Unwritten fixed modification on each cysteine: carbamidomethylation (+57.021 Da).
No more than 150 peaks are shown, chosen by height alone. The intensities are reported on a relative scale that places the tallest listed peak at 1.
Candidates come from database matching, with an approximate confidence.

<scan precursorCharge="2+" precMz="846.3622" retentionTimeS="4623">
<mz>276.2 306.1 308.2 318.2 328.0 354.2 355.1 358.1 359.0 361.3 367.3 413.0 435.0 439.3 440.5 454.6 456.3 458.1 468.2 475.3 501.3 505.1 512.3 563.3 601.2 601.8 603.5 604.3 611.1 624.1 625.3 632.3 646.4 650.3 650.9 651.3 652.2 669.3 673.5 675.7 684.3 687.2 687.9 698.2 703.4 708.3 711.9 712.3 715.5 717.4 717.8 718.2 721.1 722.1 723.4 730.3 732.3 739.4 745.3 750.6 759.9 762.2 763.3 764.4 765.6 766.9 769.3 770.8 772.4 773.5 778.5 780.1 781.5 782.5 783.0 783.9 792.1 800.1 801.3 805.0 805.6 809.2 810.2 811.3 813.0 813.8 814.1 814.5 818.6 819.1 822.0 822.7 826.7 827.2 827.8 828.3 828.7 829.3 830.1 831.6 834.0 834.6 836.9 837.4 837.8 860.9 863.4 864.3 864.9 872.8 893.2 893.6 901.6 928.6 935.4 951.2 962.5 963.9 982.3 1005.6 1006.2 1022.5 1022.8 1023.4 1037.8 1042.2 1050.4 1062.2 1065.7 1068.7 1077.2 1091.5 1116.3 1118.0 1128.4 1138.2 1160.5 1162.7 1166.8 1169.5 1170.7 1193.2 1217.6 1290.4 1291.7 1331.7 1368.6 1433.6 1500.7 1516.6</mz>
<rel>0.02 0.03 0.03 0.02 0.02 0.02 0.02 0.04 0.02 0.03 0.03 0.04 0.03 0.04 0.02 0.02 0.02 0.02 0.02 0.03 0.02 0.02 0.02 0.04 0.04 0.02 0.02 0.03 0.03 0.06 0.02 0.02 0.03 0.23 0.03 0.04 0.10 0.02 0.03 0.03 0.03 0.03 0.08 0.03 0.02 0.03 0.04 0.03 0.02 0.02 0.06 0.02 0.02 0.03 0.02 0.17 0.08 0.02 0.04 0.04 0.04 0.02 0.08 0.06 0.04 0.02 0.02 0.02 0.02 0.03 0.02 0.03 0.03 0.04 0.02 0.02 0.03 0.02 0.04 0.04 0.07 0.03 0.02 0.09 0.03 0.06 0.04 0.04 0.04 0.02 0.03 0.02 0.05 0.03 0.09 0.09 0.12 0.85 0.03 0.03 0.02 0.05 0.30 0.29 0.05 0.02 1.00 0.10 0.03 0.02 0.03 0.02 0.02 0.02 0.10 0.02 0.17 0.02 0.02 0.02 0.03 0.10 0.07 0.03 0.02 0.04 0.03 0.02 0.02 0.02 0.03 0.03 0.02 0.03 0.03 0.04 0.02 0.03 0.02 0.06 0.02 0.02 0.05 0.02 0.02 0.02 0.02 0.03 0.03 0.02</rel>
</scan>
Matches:
1. SDDPDAEVPQYNWR (99%)
Elemental formula: C73H102N20O27
Monoisotopic mass: 1690.7223 Da
Backbone bonds with an ion: 7 of 13
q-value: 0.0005
Protein: Ribosome biogenesis protein NOP53 (AB1Y20_006066, A0AB34J1I6)
Residues: 63-76
Species: Prymnesium parvum
Observed mass: 1690.710 Da
Marked peaks: 361.3 y2, 475.3 y3, 601.2 b6, 687.9 y11++, 712.3 b7-H2O, 730.3 b7, 811.3 b8-H2O, 829.3 b8, 837.4 precursor-H2O++, 863.4 y6, 864.3 y6 M+1, 962.5 y7, 1091.5 y8, 1162.7 y9, 1217.6 b11, 1331.7 b12

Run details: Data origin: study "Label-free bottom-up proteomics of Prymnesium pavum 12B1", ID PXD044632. The sample was taken from Prymnesium parvum. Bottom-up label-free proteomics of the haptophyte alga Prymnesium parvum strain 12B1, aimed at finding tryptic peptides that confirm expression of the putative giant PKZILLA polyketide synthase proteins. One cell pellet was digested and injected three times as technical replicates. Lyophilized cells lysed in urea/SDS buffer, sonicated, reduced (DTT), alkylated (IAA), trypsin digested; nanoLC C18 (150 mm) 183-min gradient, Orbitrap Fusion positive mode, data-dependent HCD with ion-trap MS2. The sample: strain: 12B1; material: lyophilized cell pellet; extract: tryptic peptides (urea/SDS lysate). The digestion used trypsin. Tandem mass spectra were obtained on Orbitrap Fusion by means of CID fragmentation. The fragment scans are low resolution (about ±0.5 m/z).